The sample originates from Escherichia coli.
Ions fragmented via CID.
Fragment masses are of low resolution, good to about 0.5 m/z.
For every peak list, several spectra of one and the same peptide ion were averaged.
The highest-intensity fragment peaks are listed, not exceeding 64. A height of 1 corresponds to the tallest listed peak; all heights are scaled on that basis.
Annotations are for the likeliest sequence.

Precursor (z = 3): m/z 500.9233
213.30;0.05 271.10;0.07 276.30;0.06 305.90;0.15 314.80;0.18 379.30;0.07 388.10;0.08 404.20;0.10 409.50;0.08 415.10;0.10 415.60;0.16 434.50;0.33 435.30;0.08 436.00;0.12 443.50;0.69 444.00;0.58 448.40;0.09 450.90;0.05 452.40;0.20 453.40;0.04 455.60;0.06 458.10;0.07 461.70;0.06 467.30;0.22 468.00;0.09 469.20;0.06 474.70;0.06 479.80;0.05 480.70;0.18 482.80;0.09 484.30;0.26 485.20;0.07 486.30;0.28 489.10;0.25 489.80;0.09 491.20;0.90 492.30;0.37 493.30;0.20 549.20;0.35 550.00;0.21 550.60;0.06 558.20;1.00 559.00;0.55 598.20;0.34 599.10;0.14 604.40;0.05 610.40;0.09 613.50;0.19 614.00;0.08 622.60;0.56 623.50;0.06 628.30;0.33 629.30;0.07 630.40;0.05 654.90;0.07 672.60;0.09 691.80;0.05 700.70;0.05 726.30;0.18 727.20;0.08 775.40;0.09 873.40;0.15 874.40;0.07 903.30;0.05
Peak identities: 314.80 is y5++ | 388.10 is y6++ | 404.20 is y3+ | 448.40 is y11+++ | 452.40 is y7++ | 467.30 is y12+++ | 491.20 is y4+ | 492.30 is y4+ iso1 | 549.20 is b10++ | 558.20 is y9++ | 598.20 is b6+ | 599.10 is b6+ iso1 | 613.50 is b11++ or y10-H2O++ | 622.60 is y10++ | 628.30 is y5+ | 629.30 is y5+ iso1 | 726.30 is b7+ | 727.20 is b7+ iso1 | 775.40 is y6+ | 873.40 is b8+ | 874.40 is b8+ iso1 | 903.30 is y7+
Top candidate: TGVKPDQFHSQTR
Assignment confidence: high
Alternatives: n/a
Chemical formula: C64H101N21O21
Monoisotopic mass: 1499.7481 Da
Bonds covered: 9 of 12
Protein match: 2-oxoglutarate dehydrogenase E1 component (sucA, P0AFG3)
Residues: 51-63
Protein's organism: Escherichia coli